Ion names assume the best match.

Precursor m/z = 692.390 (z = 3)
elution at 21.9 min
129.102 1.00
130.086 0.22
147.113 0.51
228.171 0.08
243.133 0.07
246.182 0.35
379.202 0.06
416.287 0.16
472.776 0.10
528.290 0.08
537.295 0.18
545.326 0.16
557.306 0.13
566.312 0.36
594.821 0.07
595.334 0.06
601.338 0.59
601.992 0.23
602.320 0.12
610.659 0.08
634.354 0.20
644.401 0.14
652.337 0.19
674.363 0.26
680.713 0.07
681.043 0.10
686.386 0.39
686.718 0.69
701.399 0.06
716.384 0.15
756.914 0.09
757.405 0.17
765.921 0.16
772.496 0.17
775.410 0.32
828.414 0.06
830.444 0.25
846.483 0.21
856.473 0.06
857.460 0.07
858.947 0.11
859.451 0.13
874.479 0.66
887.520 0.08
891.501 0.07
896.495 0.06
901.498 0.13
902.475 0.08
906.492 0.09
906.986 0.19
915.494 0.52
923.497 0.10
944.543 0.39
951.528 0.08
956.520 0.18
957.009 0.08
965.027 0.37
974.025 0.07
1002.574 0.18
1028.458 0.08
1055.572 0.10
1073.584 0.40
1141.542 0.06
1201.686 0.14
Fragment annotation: 147.113 = y1; 246.182 = y2; 416.287 = y4; 644.401 = y6; 772.496 = y7; 887.520 = y8; 944.543 = y9; 472.776 = y9²⁺; 1073.584 = y10; 537.295 = y10²⁺; 1201.686 = y11; 601.338 = y11²⁺; 701.399 = y13²⁺; 674.363 = b5; 775.410 = b6; 874.479 = b7; 1002.574 = b8; 566.312 = b9²⁺; 594.821 = b10²⁺; 652.337 = b11²⁺; 716.384 = b12²⁺; 765.921 = b13²⁺; 830.444 = b14²⁺; 858.947 = b15²⁺; 915.494 = b16²⁺; 965.027 = b17²⁺; 129.102 = y1-H2O; 130.086 = y1-NH3; 228.171 = y2-H2O; 1055.572 = y10-H2O; 528.290 = b4-NH3; 757.405 = b6-H2O; 379.202 = b6-H2O²⁺; 856.473 = b7-H2O; 857.460 = b7-NH3; 557.306 = b9-H2O²⁺; 756.914 = b13-H2O²⁺; 906.492 = b16-H2O²⁺; 906.986 = b16-NH3²⁺; 956.520 = b17-NH3²⁺; 846.483 = a7; 686.386 = precursor-H2O³⁺; 686.718 = precursor-NH3³⁺; 243.133 = int. LE; 859.451 = b15²⁺ iso1
Top candidate: QRFLETVKEGDKVEGIVK (0.50); or QRFLETVKEGDKVEGLVK (0.50)
Precursor neutral mass: 2074.148 Da

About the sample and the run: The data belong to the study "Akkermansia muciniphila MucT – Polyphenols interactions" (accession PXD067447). Source species: Akkermansia muciniphila ATCC BAA-835. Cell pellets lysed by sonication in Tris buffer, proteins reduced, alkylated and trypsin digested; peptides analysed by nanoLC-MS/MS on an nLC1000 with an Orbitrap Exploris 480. Sample conditions: strain: MucT (ATCC BAA-835); material: cells; medium: basal medium; treatment: vehicle control; time: 21 h. Peptides were generated by digestion with trypsin. Acquisition: HCD on Orbitrap Exploris 480.